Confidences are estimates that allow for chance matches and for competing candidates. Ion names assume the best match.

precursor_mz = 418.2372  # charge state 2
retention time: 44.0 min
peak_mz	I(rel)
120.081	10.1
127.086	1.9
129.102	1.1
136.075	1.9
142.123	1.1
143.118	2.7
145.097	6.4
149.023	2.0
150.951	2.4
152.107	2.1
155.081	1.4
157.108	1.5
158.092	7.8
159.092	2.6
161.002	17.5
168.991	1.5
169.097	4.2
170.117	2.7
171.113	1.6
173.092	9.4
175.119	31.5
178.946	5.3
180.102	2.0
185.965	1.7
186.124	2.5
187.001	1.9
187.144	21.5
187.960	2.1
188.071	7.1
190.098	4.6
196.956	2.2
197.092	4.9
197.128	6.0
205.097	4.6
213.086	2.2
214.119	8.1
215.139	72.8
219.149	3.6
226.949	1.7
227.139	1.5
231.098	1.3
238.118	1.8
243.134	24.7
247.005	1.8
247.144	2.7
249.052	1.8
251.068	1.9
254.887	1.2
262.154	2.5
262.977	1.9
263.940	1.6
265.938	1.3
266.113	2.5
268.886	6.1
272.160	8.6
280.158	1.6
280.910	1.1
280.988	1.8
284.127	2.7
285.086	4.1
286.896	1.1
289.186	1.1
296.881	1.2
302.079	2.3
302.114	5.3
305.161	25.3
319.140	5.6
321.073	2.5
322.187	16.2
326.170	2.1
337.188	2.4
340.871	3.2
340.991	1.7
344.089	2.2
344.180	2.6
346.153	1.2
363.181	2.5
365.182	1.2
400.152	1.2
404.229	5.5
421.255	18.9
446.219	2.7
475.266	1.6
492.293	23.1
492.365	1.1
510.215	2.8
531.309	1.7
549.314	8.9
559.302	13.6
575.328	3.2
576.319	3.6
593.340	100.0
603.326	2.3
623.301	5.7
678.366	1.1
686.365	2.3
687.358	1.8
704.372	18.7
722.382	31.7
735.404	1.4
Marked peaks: 175.119 -> y1 +R, 322.187 -> y2 +F, 421.255 -> y3 +V, 492.293 -> y4 +A, 593.340 -> y5 +T, 722.382 -> y6 +E, 243.134 -> b2 +LE, 344.180 -> b3 +T, 157.108 -> y1-H2O, 158.092 -> y1-NH3, 305.161 -> y2-NH3, 404.229 -> y3-NH3, 475.266 -> y4-NH3, 575.328 -> y5-H2O, 576.319 -> y5-NH3, 704.372 -> y6-H2O, 326.170 -> b3-H2O, 215.139 -> a2, 143.118 -> internal AV-CO, 145.097 -> internal TA-CO, 155.081 -> internal TA-H2O, 171.113 -> internal AV, 173.092 -> internal TA, 213.086 -> internal ET-H2O, 219.149 -> internal VF-CO, 231.098 -> internal ET, 247.144 -> internal VF, 272.160 -> internal TAV, 120.081 -> Imm-F
Peptide call: LETAVFR, high, 99%
Formula: C38H62N10O11; Mass error: -0.1 ppm; Share of listed intensity explained: 65%; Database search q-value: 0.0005; Source protein: Fe2OG dioxygenase domain-containing protein (PTSG_06314, F2UCJ8); Residues: 440-446; Taxon: Salpingoeca rosetta; Residues whose order the peaks leave open: none

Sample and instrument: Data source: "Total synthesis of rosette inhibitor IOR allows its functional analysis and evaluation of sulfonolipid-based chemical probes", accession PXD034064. Peptides were generated by digestion with trypsin.